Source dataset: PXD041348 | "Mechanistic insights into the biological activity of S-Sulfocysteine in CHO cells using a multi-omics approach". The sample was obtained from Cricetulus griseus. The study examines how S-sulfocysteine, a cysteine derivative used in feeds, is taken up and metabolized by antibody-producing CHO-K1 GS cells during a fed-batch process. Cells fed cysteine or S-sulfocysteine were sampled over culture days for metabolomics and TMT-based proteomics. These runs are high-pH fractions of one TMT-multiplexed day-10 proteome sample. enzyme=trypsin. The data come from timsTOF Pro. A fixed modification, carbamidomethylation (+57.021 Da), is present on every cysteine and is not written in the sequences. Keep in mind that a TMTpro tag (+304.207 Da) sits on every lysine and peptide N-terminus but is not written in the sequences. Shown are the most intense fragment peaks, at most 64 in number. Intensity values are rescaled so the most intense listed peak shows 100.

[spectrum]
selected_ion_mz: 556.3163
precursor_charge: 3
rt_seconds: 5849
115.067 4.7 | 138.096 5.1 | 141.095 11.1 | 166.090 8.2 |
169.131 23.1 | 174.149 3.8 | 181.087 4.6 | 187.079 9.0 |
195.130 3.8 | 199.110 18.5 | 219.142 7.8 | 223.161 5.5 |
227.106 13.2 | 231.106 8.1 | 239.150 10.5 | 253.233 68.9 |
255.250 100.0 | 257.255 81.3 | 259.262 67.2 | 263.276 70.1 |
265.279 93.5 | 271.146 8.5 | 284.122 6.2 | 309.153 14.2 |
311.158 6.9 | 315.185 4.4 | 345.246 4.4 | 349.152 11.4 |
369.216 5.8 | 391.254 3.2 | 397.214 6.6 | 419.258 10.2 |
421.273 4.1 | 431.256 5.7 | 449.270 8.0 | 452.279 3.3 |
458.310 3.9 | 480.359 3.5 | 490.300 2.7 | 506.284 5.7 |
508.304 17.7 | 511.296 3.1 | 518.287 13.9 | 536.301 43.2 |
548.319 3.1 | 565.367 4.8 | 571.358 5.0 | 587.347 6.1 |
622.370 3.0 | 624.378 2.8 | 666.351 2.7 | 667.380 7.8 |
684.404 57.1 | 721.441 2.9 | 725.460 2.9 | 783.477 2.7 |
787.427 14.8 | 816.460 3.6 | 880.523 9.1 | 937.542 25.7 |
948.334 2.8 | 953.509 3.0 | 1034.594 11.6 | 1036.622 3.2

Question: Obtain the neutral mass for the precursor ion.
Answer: Mass (neutral) 1665.927 Da, computed as (m/z − 1.00728) × 3.

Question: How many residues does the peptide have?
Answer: 14 residues long.

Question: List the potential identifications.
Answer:
1) GSSPPGPVPEGLIR - 0.99

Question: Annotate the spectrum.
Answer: int. PEG at 284.12, a2+ at 421.27, b2-H2O+ at 431.26, b2+ at 449.27, y4+ at 458.31, a3+ at 508.30, b3-H2O+ at 518.29, b3+ at 536.30, y5+ at 587.35, y6-NH3+ at 667.38, y6+ at 684.40, y7+ at 783.48, b6+ at 787.43, y8+ at 880.52, y9+ at 937.54, y10+ at 1034.59